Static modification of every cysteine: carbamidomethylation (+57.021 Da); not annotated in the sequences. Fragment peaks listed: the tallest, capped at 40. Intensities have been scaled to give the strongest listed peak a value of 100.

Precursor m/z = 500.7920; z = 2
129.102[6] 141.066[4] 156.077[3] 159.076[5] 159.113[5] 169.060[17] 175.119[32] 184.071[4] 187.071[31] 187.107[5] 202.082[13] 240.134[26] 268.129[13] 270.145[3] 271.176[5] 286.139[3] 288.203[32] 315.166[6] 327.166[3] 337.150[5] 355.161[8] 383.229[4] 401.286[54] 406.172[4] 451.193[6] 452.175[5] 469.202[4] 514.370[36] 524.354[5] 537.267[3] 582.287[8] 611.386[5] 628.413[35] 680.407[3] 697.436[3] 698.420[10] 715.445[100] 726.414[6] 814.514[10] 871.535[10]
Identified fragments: 175.12 is y1 +R | 288.20 is y2 +L | 401.29 is y3 +I | 514.37 is y4 +I | 628.41 is y5 +N | 715.45 is y6 +S | 814.51 is y7 +V | 871.54 is y8 +G | 187.07 is b2 +EG | 286.14 is b3 +V | 271.18 is y2-NH3 | 611.39 is y5-NH3 | 697.44 is y6-H2O | 698.42 is y6-NH3 | 169.06 is b2-H2O | 268.13 is b3-H2O | 355.16 is b4-H2O | 469.20 is b5-H2O | 582.29 is b6-H2O | 159.08 is a2 | 159.11 is VS-CO internal | 184.07 is SN-H2O internal | 187.11 is VS internal | 202.08 is SN internal | 315.17 is SNI internal
Putative peptide: EGVSNIILR - 99%
Mods: none
Molecular formula: C43H77N13O14
Calculated mass: 999.5713 Da
Matched intensity: 84%
Backbone bonds with an ion: 8 of 8
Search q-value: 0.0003

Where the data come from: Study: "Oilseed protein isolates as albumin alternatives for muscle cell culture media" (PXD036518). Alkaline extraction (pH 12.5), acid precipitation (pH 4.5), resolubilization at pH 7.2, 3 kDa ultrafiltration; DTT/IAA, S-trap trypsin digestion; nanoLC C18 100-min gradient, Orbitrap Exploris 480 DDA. enzyme=trypsin. Data were collected with HCD fragmentation on Orbitrap Exploris 480.